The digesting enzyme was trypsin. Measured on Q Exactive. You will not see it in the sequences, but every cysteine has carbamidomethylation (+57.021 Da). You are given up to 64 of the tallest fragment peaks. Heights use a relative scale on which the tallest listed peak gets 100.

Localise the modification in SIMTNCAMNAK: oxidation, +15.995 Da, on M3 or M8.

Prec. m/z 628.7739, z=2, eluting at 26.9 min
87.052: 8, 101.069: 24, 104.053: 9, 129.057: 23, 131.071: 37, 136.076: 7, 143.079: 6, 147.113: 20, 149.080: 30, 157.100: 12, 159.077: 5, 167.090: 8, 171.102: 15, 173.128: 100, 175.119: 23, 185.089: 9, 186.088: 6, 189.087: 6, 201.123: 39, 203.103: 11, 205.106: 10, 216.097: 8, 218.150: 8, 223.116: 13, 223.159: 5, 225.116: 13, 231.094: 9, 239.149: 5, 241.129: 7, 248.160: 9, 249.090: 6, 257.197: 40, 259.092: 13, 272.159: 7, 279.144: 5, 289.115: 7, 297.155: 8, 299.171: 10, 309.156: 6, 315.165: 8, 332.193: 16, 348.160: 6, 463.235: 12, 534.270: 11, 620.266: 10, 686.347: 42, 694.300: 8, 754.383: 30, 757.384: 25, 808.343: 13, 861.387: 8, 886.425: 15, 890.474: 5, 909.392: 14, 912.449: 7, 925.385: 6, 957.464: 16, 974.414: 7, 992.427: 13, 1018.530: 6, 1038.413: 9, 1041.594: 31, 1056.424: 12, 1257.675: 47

Judged by y4 at 463.235, y7 at 808.343 and y8 at 909.392, the fit is to M3 and not to M8. The site is M3: SIM[+15.9949]TNCAMNAK.

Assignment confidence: near certain
Fragment ions:
147.113 y1
218.150 y2
332.193 y3
463.235 y4
534.270 y5
694.300 y6
808.343 y7
909.392 y8
1056.424 y9
201.123 b2
348.160 b3
315.165 y3-NH3
992.427 y9-CH4SO
1038.413 y9-H2O
173.128 a2
620.266 p-NH3++
104.053 imm. M